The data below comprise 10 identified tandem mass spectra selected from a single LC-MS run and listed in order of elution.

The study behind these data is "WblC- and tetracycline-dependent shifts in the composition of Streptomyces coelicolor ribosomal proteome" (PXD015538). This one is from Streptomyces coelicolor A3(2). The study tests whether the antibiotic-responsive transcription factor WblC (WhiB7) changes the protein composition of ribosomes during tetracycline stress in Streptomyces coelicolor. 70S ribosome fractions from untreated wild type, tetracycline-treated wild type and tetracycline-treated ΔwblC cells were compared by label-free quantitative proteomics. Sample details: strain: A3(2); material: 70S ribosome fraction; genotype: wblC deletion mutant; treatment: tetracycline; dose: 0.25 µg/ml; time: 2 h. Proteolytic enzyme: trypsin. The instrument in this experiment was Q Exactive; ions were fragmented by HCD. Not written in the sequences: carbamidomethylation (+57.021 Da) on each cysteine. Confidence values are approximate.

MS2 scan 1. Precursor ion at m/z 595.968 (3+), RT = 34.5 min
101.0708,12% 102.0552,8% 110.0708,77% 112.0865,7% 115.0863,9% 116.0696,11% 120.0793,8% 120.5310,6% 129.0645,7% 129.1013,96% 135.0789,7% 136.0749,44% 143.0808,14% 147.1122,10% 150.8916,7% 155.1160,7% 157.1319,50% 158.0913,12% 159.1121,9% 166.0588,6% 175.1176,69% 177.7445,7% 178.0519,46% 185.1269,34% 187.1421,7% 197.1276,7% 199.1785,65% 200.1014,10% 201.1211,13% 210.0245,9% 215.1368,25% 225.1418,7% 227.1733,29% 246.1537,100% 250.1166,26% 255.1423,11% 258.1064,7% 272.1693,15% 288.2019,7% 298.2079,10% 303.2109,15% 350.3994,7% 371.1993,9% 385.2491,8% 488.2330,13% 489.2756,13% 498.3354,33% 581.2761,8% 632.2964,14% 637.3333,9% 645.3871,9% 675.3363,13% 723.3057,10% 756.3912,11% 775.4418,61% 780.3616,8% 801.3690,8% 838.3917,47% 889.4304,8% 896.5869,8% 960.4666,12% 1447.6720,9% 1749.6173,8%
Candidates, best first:
* LLAAAQEEAEKEAADAR: high, 90%
Modifications: none
Monoisotopic mass: 1784.8905 Da
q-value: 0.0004
Measured neutral mass: 1784.882 Da
Residues the ladder does not order: A4-E8, E10-K11, E12-D15
Peak annotations:
101.07 imm. Q
102.06 imm. E
112.09 imm. R-NH3
158.09 y1-NH3
175.12 y1
199.18 a2
227.17 b2
246.15 y2
258.11 internal AAD
298.21 b3
632.30 y6
780.36 y15++
889.43 y8
960.47 y9

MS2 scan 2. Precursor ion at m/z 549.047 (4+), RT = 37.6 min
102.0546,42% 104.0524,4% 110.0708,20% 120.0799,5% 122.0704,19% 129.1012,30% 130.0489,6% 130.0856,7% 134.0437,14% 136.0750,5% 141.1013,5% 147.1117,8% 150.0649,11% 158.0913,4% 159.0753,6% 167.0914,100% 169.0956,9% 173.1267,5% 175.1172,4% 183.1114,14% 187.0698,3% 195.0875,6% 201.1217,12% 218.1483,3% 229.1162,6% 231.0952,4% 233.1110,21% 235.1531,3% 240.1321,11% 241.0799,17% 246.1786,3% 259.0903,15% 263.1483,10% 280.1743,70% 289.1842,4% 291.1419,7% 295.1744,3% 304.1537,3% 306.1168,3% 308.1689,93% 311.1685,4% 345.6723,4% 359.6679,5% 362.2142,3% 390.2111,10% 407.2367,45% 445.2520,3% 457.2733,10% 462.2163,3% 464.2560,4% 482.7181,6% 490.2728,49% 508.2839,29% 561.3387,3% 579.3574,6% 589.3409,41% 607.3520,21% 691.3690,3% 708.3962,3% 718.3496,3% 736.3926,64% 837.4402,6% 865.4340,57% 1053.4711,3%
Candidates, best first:
* (pyro)-QGHRQQYTAIKVTEIPAAAK: high, 90%
Modifications: cyclisation to pyroglutamate on the N-terminus
Monoisotopic mass: 2192.1702 Da
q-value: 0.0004
Measured neutral mass: 2192.159 Da
Residues the ladder does not order: Q1-H3, Y7-A9, I10-I15, P16-A17
Peak annotations:
102.05 imm. E
110.07 imm. H
129.10 y1-H2O
130.09 y1-NH3
136.08 imm. Y
147.11 y1
201.12 y2-NH3
218.15 y2
289.18 y3
306.12 b3
359.67 b6++
457.27 y5
462.22 b4
482.72 b8-H2O++
1053.47 b9

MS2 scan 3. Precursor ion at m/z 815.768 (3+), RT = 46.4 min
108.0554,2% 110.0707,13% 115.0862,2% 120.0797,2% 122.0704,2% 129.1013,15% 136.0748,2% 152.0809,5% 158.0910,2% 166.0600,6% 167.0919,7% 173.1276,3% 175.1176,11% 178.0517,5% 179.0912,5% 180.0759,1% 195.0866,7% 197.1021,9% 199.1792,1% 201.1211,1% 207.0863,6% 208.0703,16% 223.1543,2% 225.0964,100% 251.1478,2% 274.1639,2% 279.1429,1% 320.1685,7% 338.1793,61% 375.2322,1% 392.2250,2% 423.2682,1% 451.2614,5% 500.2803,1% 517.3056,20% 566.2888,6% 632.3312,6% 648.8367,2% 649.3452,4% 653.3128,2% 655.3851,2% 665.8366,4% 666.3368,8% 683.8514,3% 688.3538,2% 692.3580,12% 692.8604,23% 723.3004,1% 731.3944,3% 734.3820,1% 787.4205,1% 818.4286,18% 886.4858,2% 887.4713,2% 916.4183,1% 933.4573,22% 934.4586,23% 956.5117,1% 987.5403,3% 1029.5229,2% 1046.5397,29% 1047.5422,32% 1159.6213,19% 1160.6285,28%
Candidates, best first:
* TRQGLVVSDKMDKTVVVAVEDR: high, 90%
Modifications: none
Monoisotopic mass: 2444.3057 Da
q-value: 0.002
Measured neutral mass: 2444.282 Da
Residues the ladder does not order: T1-V6, V7-D9, K10-D12, V17-D21
Peak annotations:
158.09 y1-NH3
175.12 y1
655.39 b6
665.84 b12++
688.35 y6
787.42 y7
886.49 y8
956.51 b9
987.54 y9

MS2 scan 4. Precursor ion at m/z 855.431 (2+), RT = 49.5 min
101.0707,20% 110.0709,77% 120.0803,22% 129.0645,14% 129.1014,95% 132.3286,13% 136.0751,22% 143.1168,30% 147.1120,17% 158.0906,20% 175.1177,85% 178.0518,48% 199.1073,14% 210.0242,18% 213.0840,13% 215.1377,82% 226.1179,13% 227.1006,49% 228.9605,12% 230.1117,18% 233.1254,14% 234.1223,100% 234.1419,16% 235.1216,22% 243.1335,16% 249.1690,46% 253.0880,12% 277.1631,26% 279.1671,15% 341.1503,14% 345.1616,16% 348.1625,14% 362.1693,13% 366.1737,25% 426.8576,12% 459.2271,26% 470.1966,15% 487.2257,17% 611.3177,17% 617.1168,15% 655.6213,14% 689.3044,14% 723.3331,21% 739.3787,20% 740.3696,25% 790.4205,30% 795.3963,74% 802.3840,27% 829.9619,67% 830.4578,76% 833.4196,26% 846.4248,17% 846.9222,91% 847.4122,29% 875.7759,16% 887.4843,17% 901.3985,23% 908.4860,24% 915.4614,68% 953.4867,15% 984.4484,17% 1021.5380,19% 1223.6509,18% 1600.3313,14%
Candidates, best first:
* NSREMALLPYTSTAR: high, 90%
Modifications: none
Monoisotopic mass: 1708.8567 Da
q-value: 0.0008
Measured neutral mass: 1708.847 Da
Residues the ladder does not order: N1-E4, M5-A6, P9-A14
Peak annotations:
136.08 imm. Y
158.09 y1-NH3
175.12 y1
341.15 b3-NH3
362.17 internal PYT
459.23 a4
470.20 b4-NH3
487.23 b4
689.30 b6
795.40 y7
802.38 b7
846.42 prec-H2O++
846.92 prec-NH3++
908.49 y8
915.46 b8
1223.65 y11

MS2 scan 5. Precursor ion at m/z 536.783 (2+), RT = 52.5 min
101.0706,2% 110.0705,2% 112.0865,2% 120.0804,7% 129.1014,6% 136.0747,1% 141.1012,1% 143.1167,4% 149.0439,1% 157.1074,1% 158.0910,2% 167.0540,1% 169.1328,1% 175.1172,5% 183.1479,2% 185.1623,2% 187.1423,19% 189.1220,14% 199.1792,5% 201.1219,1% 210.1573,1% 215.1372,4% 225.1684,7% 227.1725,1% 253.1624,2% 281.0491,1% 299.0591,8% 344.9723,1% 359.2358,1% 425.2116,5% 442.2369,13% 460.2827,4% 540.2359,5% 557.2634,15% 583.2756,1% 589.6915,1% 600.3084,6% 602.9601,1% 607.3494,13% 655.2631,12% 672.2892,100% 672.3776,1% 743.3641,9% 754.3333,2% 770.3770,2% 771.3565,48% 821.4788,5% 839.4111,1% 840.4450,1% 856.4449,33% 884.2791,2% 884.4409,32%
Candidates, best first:
* RLGDDDVLLG: very high, 99%
Modifications: none
Monoisotopic mass: 1071.5560 Da
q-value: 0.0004
Measured neutral mass: 1071.551 Da
Residues the ladder does not order: R1-D4, L9-G10
Peak annotations:
112.09 imm. R-NH3
189.12 y2
199.18 internal LL-CO
227.17 internal LL
253.16 b2-NH3
425.21 b4-NH3
442.24 b4
540.24 b5-NH3
557.26 b5
655.26 b6-NH3
672.29 b6
743.36 a7
754.33 b7-NH3
771.36 b7
856.44 a8
884.44 b8

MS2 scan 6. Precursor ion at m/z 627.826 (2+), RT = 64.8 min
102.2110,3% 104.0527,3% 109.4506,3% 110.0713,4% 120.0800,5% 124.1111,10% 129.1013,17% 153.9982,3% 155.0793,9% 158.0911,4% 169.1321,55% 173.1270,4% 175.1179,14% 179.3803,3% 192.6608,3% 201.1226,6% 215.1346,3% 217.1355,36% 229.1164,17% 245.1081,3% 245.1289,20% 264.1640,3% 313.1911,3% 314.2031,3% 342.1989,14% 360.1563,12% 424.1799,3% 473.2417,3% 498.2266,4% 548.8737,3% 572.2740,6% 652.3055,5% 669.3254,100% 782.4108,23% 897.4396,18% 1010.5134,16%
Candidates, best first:
* LMLDLPGGPGER: very high, 99%
Modifications: none
Monoisotopic mass: 1253.6438 Da
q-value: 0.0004
Measured neutral mass: 1253.637 Da
Residues the ladder does not order: L1-M2, G7-E11
Peak annotations:
104.05 imm. M
155.08 internal PG
158.09 y1-NH3
175.12 y1
201.12 internal LD-CO
217.14 a2
229.12 internal LD
245.13 b2
342.20 internal LDL
360.16 internal MLD
473.24 b4
498.23 y5-NH3
572.27 y6
652.31 y7-NH3
669.33 y7
782.41 y8
897.44 y9
1010.51 y10

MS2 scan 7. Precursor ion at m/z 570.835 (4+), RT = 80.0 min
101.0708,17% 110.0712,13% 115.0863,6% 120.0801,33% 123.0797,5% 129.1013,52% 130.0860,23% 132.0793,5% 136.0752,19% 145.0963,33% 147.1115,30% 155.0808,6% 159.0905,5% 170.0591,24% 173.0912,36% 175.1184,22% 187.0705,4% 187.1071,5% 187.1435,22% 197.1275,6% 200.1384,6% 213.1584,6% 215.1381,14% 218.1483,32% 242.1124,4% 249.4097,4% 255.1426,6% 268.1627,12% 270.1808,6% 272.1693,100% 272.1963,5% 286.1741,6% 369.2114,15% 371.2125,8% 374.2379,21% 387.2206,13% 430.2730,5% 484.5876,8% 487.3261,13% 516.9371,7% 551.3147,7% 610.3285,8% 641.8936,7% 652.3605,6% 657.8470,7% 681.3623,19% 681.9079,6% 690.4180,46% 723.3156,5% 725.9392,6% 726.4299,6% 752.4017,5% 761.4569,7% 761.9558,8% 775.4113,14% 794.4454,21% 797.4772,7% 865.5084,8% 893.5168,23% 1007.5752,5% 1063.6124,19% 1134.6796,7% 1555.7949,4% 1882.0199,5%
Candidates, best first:
* TALTLSTAAAPGLRADAIVIGVAK: high, 90%
Modifications: none
Monoisotopic mass: 2279.3213 Da
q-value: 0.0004
Measured neutral mass: 2279.311 Da
Residues the ladder does not order: T1-A2, L5-A8, G12-V19, G21-V22
Peak annotations:
129.10 y1-H2O
130.09 y1-NH3
145.10 a2
147.11 y1
155.08 b2-H2O
173.09 b2
200.14 y2-H2O
218.15 y2
268.16 b3-H2O
270.18 internal VIG
286.17 b3
369.21 b4-H2O
374.24 y4
387.22 b4
487.33 y5
610.33 internal PGLRAD
641.89 y13++
681.91 y14-NH3++
690.42 y14++
725.94 y15++
761.46 y16++
761.96 y16++ M+1

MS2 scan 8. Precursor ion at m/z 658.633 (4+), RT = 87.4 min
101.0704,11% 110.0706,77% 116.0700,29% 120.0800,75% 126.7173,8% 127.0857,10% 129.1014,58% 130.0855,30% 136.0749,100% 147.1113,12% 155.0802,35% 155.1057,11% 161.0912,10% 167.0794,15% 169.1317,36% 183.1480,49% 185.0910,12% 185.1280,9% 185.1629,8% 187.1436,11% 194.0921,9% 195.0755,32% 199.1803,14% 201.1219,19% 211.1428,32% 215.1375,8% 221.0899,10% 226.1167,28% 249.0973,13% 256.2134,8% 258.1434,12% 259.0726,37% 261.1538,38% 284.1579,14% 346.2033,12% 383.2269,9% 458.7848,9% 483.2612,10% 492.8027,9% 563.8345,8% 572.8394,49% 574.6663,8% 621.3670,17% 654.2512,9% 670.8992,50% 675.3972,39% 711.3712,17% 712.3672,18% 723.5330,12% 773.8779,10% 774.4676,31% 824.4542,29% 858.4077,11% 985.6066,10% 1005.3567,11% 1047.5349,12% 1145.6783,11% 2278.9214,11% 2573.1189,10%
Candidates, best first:
* GPAPKRPVIIDPVYGSPLVTSLINK: high, 90%
Modifications: none
Monoisotopic mass: 2630.5160 Da
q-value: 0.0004
Measured neutral mass: 2630.503 Da
Residues the ladder does not order: G1-P2, P4-I9, I10-D11, Y14-S16, P17-L18, T20-I23
Peak annotations:
127.09 a2
129.10 y1-H2O
130.09 y1-NH3
136.07 imm. Y
147.11 y1
155.08 b2
226.12 b3
261.15 y2
458.78 b9++
492.80 y9++
563.83 b11-H2O++
572.84 b11++
621.37 b12++
670.90 b13++
675.40 y6
774.47 y7
824.45 b16++

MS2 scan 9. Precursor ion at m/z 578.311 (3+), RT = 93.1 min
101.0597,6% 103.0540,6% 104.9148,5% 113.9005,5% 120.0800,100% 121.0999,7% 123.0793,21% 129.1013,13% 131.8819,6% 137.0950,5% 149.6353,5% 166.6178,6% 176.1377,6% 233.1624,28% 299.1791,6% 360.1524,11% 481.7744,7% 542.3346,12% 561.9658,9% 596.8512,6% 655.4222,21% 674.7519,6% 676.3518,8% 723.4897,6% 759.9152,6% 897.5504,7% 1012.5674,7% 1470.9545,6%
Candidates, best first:
* FLDTPFDEILAARPK: high, 90%
Modifications: none
Monoisotopic mass: 1731.9196 Da
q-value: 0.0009
Measured neutral mass: 1731.911 Da
Residues the ladder does not order: F1-F6, E8-I9, A11-K15
Peak annotations:
120.08 imm. F
129.10 y1-H2O
233.16 a2
360.15 internal PFD
542.33 y5
655.42 y6
897.55 y8
1012.57 y9

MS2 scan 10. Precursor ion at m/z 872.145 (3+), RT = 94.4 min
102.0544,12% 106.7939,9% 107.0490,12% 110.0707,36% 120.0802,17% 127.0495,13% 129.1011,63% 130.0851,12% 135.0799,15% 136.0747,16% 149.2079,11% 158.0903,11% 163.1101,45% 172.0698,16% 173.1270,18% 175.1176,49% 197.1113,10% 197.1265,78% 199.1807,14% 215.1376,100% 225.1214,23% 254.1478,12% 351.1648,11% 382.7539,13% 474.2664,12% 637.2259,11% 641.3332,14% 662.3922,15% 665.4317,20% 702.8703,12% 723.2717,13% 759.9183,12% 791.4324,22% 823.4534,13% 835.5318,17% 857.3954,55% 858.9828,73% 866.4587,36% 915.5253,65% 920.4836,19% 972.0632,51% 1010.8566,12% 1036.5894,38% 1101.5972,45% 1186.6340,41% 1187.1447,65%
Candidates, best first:
* ELGNEELLAKLREAKEELFNLR: high, 90%
Modifications: none
Monoisotopic mass: 2613.4126 Da
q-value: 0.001
Measured neutral mass: 2613.413 Da
Residues the ladder does not order: E1-L2, G3-E5, K10-L11, R12-K15, L18-L21
Peak annotations:
102.05 a1
120.08 imm. F
158.09 y1-NH3
172.07 internal GN
175.12 y1
215.14 a2
225.12 b2-H2O
662.39 y5
702.87 y11++
791.43 y6
823.45 y13++
858.98 y14++
866.46 prec-NH3+++
915.53 y15++
920.48 y7
972.06 y16++
1036.59 y17++
1101.60 y9-H2O
1186.63 y20++
1187.14 y20++ M+1